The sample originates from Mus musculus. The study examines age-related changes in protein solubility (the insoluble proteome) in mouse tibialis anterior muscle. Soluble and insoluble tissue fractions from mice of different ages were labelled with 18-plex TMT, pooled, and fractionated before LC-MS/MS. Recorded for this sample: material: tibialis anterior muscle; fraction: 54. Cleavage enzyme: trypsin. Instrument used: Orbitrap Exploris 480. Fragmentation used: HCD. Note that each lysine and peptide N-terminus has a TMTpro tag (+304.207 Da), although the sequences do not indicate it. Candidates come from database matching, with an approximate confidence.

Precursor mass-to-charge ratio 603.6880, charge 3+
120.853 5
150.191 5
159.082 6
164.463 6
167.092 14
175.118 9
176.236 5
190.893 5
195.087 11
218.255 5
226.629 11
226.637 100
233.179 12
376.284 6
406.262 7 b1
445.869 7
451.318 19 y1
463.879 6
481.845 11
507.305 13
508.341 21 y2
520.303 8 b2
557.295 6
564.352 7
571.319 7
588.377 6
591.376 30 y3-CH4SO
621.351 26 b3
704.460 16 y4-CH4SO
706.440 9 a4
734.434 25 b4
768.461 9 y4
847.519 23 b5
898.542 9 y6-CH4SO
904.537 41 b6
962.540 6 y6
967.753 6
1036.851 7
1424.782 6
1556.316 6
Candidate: TNTLLGHLM(ox)GK (99%)
Mods: oxidation on M9; Precursor error: -3.0 ppm; Backbone bonds with an ion: 9 of 10; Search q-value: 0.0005; Protein match: Laminin subunit alpha-5 (Lama5, Q61001); Protein positions: 271-281; Species: Mus musculus; Order not shown by the fragments: L8-M9